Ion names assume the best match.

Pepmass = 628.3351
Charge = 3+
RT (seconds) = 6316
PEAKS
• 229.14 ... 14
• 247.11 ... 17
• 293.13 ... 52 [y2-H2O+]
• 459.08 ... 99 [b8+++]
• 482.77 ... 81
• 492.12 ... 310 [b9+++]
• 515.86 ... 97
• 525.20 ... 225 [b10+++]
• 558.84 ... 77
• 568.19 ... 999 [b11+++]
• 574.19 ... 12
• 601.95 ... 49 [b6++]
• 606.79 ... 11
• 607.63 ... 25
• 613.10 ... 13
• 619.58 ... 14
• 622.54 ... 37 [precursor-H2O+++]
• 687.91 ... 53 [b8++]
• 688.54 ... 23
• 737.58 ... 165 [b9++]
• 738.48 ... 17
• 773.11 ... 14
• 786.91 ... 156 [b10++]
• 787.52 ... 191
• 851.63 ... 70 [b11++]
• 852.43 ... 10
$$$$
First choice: [TMT6plex]-K[TMT6plex]VEYSHGDVVEY - fairly high
PTMs: a TMT 6/10/11-plex tag on the N-terminus and a TMT 6/10/11-plex tag on K1 | Bond coverage: 5 of 11 | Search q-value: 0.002 | Protein: Complement factor H (Cfh, Q91YB6) | Organism: Rattus norvegicus | Measured neutral mass: 1881.983 Da | Specificity: one end was not made by the enzyme | Residues the ladder does not order: K1-H6, G7-D8

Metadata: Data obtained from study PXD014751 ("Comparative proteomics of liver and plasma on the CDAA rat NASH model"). Taxonomy: Rattus norvegicus. Experimental condition: strain: Han Wistar (RjHan:WI); time: 12 weeks on diet; diet: CDAA and CSAA animals mixed in one TMT plex. The proteins were cleaved with trypsin. Acquisition details: instrument Orbitrap Fusion Lumos, fragmentation CID. Fragment tolerance: 0.5 m/z.